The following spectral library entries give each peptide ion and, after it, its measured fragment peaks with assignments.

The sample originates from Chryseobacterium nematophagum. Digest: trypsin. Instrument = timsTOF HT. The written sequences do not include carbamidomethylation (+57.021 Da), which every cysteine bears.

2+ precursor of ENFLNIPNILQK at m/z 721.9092
325.187 3 int NIP
345.158 4
373.146 5
373.153 8 b3-H2O
375.203 4 int NFL
388.255 7 y3
391.162 13 b3
438.273 3 int LNIP
459.221 4
486.238 3 b4-H2O
487.227 3
501.341 3 y4
504.247 4 b4
555.260 5
566.331 5 int PNILQ
573.271 5
583.253 4
600.286 5 b5-H2O
601.262 5 b5-NH3
615.388 5 y5
618.283 4
618.292 6 b5
622.303 3
695.413 4 y6-NH3
712.414 3
712.437 100 y6
713.363 10 b6-H2O
714.347 7 b6-NH3
731.370 11 b6
736.398 3
782.401 3
825.520 18 y7
921.531 5
939.562 32 y8
1038.529 3 b9-NH3
1052.646 13 y9
1177.633 3
1199.708 4 y10
1429.756 3
1442.732 6
Certainty: 99%